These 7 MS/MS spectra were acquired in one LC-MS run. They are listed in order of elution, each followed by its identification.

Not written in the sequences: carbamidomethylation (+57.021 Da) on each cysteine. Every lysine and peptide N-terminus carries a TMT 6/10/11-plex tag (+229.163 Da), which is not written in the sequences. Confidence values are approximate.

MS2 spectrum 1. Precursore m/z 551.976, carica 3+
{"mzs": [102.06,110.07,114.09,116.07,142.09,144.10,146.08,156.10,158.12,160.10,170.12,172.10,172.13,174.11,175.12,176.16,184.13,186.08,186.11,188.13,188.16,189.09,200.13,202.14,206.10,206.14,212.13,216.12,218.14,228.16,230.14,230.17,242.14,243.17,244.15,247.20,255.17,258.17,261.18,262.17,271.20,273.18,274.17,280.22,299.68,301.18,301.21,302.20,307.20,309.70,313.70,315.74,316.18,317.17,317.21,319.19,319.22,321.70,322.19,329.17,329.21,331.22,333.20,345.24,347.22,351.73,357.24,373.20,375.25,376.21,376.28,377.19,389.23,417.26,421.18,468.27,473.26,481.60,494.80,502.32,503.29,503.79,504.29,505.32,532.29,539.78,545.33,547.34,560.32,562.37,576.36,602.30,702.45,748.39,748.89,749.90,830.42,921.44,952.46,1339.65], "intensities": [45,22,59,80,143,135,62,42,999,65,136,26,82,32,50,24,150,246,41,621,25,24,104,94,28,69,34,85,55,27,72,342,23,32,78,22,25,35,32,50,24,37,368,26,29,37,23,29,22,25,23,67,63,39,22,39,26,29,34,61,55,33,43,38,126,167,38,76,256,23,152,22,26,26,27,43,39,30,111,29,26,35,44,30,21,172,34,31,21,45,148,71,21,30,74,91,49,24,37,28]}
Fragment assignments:
- 102.06: imm E
- 230.17: whole tag
- 244.15: y2-H2O++
- 351.73: b2++
- 376.28: y1
- 505.32: y2
- 539.78: b5++
- 576.36: y3
- 702.45: b2
- 952.46: y6
Peptide: KDTCDAEK (0.85); or something else (0.15)
Mods: only the fixed ones
Intensity explained: 15%
Species: Mus musculus
Residues whose order the peaks leave open: K1-D2, T3-D5

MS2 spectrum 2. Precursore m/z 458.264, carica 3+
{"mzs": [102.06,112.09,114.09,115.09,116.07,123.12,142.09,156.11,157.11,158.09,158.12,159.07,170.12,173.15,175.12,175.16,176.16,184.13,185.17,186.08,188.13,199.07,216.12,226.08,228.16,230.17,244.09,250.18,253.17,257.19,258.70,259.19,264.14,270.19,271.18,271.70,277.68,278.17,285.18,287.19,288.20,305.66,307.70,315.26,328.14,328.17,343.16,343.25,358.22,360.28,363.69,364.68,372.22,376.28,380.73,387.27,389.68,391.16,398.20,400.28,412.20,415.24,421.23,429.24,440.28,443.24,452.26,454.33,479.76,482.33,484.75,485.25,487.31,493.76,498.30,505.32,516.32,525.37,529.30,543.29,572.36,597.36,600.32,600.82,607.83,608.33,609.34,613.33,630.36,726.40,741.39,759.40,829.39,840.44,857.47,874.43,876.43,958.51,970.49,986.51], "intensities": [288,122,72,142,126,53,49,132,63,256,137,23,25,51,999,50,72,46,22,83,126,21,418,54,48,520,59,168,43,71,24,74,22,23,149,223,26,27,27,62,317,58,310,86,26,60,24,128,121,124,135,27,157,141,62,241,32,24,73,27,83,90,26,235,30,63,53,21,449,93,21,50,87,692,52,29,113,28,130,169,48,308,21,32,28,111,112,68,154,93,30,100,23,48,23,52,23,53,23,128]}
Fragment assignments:
- 102.06: imm E
- 112.09: imm R-NH3
- 157.11: y1-H2O
- 158.09: y1-NH3
- 175.12: y1
- 226.08: EN-H2O internal
- 230.17: whole tag
- 244.09: EN internal
- 250.18: b2++
- 270.19: y2-H2O
- 271.18: y2-NH3
- 288.20: y2
- 307.70: b3++
- 315.26: a1
- 343.16: NEV internal
- 343.25: b1
- 372.22: b4++
- 387.27: y3
- 429.24: b5++
- 452.26: p-H2O+++
- 482.33: b2-NH3
- 484.75: b6-H2O++
- 485.25: b6-NH3++
- 493.76: b6++
- 498.30: y4-H2O
- 516.32: y4
- 543.29: b7++
- 597.36: b3-NH3
- 613.33: y5-NH3
- 630.36: y5
- 726.40: b4-NH3
- 741.39: y6-H2O
- 759.40: y6
- 840.44: b5-NH3
- 857.47: b5
- 874.43: y7
- 958.51: a6
- 986.51: b6
Peptide: LRDENEVLR (0.99)
Mods: only the fixed ones
Intensity explained: 58%
Species: Mus musculus
Residues whose order the peaks leave open: none

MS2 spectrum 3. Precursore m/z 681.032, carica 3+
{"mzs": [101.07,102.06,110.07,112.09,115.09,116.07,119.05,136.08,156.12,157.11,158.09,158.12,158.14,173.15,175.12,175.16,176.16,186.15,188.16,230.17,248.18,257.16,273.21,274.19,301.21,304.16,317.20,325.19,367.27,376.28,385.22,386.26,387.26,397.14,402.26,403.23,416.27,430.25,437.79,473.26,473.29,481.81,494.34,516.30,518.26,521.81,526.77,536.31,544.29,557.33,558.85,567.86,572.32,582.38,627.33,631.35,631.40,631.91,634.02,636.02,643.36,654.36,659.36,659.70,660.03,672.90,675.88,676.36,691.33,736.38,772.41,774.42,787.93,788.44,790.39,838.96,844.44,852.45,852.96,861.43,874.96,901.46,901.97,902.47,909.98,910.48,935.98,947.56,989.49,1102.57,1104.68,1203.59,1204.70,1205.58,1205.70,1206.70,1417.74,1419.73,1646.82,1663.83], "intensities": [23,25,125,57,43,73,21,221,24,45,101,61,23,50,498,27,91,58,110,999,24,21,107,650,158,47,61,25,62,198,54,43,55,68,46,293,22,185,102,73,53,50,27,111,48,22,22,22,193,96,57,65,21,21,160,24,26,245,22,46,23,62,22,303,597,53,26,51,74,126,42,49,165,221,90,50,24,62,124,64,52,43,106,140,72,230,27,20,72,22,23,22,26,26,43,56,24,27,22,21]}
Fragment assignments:
- 101.07: imm Q
- 102.06: imm E
- 112.09: imm R-NH3
- 136.08: imm Y
- 157.11: y1-H2O
- 158.09: y1-NH3
- 175.12: y1
- 230.17: whole tag
- 257.16: y2-NH3
- 273.21: a1
- 274.19: y2
- 301.21: b1
- 385.22: y3-H2O
- 402.26: a2
- 403.23: y3
- 430.25: b2
- 516.30: a3
- 518.26: y4
- 544.29: b3
- 627.33: b4-CH4SO
- 659.70: p-CH4SO+++
- 660.03: p-CH4SO+++ isotope
- 675.88: y9++
- 691.33: b4
- 790.39: b5-CH4SO
- 861.43: b6-CH4SO
- 989.49: b7-CH4SO
- 1102.57: b8-CH4SO
Peptide: AENM[+15.9949]YAQIKDEVR (0.98)
Mods: oxidation on M4
Intensity explained: 55%
Species: Mus musculus
Residues whose order the peaks leave open: Y5-K9

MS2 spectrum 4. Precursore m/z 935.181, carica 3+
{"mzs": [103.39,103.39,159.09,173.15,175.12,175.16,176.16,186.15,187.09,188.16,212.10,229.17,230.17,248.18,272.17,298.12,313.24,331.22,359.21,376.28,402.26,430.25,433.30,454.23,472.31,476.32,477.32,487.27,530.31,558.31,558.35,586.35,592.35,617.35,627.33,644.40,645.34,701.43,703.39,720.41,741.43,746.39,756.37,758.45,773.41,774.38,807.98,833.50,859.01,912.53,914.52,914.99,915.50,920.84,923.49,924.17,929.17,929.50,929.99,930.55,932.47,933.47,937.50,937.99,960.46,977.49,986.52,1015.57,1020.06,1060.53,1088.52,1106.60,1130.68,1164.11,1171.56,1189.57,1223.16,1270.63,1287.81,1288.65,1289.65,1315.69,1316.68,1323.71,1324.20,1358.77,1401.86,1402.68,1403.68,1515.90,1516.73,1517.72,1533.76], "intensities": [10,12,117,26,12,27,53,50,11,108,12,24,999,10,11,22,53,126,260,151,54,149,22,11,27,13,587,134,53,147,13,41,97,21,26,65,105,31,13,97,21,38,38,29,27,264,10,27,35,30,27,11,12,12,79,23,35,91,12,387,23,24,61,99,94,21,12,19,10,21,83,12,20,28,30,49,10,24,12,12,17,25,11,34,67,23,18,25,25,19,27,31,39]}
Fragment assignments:
- 159.09: imm W
- 230.17: whole tag
- 331.22: a1
- 359.21: b1
- 376.28: y1
- 402.26: a2
- 430.25: b2
- 454.23: PIQD internal
- 472.31: NK internal
- 477.32: y2
- 487.27: b3
- 530.31: a4
- 558.31: b4
- 586.35: NNK internal
- 592.35: y3
- 617.35: a5
- 627.33: b5-H2O
- 644.40: y7++
- 645.34: b5
- 701.43: y8++
- 703.39: y4-NH3
- 720.41: y4
- 746.39: a6
- 756.37: b6-H2O
- 758.45: y9++
- 774.38: b6
- 807.98: y10++
- 833.50: y5
- 912.53: y6-H2O
- 929.17: p-H2O+++
- 929.50: p-NH3+++
- 930.55: y6
- 932.47: a7
- 933.47: a7 isotope
- 937.50: b13++
- 937.99: b13++ isotope
- 960.46: b7
- 1015.57: y13++
- 1060.53: a8
- 1088.52: b8
- 1106.60: b16++
- 1164.11: b17++
- 1171.56: b9-H2O
- 1189.57: b9
- 1223.16: y18++
- 1270.63: b10-H2O
- 1287.81: y7
- 1288.65: b10
- 1289.65: b10 isotope
- 1401.86: y8
- 1402.68: b11
- 1403.68: b11 isotope
- 1515.90: y9
- 1516.73: b12
Peptide: EAGASEWQTVNNKPIQDTK (0.99)
Mods: only the fixed ones
Intensity explained: 83%
Species: Mus musculus
Residues whose order the peaks leave open: none

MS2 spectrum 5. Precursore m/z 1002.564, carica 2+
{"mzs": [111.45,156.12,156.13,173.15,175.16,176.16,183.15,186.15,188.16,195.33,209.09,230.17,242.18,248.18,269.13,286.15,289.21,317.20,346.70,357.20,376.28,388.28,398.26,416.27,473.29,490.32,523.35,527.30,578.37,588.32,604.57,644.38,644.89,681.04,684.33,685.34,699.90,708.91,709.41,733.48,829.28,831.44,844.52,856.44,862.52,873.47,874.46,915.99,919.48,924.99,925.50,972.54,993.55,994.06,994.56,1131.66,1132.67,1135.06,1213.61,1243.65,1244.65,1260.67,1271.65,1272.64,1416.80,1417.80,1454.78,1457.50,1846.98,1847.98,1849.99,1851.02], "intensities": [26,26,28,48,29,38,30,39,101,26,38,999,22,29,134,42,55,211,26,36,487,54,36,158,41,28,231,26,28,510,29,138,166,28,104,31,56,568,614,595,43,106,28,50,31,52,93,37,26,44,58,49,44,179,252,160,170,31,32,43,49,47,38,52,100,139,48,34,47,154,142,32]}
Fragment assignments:
- 230.17: whole tag
- 286.15: ER internal
- 289.21: a1
- 317.20: b1
- 376.28: y1
- 388.28: a2
- 398.26: b2-H2O
- 416.27: b2
- 473.29: b3
- 523.35: y2
- 588.32: b4
- 644.38: y9++
- 644.89: y9++ isotope
- 699.90: y10-H2O++
- 708.91: y10++
- 709.41: y10++ isotope
- 733.48: y4
- 844.52: y5-H2O
- 856.44: b6-NH3
- 862.52: y5
- 873.47: b6
- 994.06: p-NH3++
- 994.56: p-NH3++ isotope
- 1131.66: y8
- 1132.67: y8 isotope
- 1243.65: a10
- 1244.65: a10 isotope
- 1271.65: b10
- 1272.64: b10 isotope
- 1416.80: y10
- 1417.80: y10 isotope
Peptide: SVGDERPATEPLFK (0.99)
Mods: only the fixed ones
Intensity explained: 76%
Species: Mus musculus
Residues whose order the peaks leave open: P7-T9, P11-L12

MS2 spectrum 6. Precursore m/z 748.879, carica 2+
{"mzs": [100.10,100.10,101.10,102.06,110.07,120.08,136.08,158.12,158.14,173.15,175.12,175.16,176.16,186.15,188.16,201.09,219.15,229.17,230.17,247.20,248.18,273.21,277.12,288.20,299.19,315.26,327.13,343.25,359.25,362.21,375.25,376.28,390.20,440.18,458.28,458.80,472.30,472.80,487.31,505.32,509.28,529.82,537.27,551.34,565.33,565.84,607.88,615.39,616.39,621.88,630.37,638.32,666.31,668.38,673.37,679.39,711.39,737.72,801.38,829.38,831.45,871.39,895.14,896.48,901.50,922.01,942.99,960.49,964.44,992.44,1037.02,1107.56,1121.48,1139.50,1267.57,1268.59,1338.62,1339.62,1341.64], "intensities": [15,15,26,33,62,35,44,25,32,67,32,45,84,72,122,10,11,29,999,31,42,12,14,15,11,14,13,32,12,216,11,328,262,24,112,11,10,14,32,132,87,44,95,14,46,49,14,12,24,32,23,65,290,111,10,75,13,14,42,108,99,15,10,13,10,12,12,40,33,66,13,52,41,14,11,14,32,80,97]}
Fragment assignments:
- 102.06: imm E
- 120.08: imm F
- 136.08: imm Y
- 230.17: whole tag
- 277.12: FE internal
- 327.13: YY internal
- 359.25: y1-NH3
- 362.21: a1
- 376.28: y1
- 390.20: b1
- 440.18: FEY internal
- 487.31: y2-H2O
- 505.32: y2
- 509.28: a2
- 537.27: b2
- 638.32: a3
- 666.31: b3
- 668.38: y3
- 801.38: a4
- 829.38: b4
- 831.45: y4
- 960.49: y5
- 964.44: a5
- 992.44: b5
- 1107.56: y6
- 1121.48: b6
Peptide: CFEYYEK (0.99)
Mods: only the fixed ones
Intensity explained: 66%
Species: Mus musculus
Residues whose order the peaks leave open: none

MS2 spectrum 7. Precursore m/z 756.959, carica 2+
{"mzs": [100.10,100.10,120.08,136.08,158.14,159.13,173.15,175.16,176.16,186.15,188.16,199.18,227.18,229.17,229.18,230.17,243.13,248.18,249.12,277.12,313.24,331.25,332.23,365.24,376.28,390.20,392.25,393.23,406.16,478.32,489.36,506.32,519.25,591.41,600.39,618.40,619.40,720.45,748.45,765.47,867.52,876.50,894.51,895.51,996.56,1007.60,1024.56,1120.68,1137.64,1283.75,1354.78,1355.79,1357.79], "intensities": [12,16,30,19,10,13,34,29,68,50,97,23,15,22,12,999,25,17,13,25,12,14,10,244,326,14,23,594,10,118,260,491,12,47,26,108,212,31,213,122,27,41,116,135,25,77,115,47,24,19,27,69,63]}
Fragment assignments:
- 120.08: imm F
- 136.08: imm Y
- 199.18: LI-CO internal
- 227.18: LI internal
- 230.17: whole tag
- 243.13: IE internal
- 249.12: EF-CO internal
- 277.12: EF internal
- 365.24: a1
- 376.28: y1
- 390.20: IEF internal
- 393.23: b1
- 406.16: EFE internal
- 478.32: a2
- 489.36: y2
- 506.32: b2
- 519.25: IEFE internal
- 591.41: a3
- 600.39: y3-H2O
- 618.40: y3
- 619.40: b3
- 720.45: a4
- 748.45: b4
- 765.47: y4
- 867.52: a5
- 876.50: y5-H2O
- 894.51: y5
- 895.51: b5
- 996.56: a6
- 1007.60: y6
- 1024.56: b6
- 1120.68: y7
- 1137.64: b7
Peptide: YLIEFELK (0.99)
Mods: only the fixed ones
Intensity explained: 88%
Species: Mus musculus
Residues whose order the peaks leave open: none

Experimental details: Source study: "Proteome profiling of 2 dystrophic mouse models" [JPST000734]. Species: Mus musculus. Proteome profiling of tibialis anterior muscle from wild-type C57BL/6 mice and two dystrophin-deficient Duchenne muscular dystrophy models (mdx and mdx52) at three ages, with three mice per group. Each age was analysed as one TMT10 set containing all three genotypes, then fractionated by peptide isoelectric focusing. Sample conditions: strain: C57BL/6 background; material: tibialis anterior muscle; health: mixed: healthy and Duchenne muscular dystrophy models; time: 80 weeks of age; multiplexed genotypes: wild type, mdx, mdx52 (3 mice each); fraction: IEF fraction 58. The proteins were cleaved with trypsin. Fragmentation by HCD; spectra measured on Q Exactive.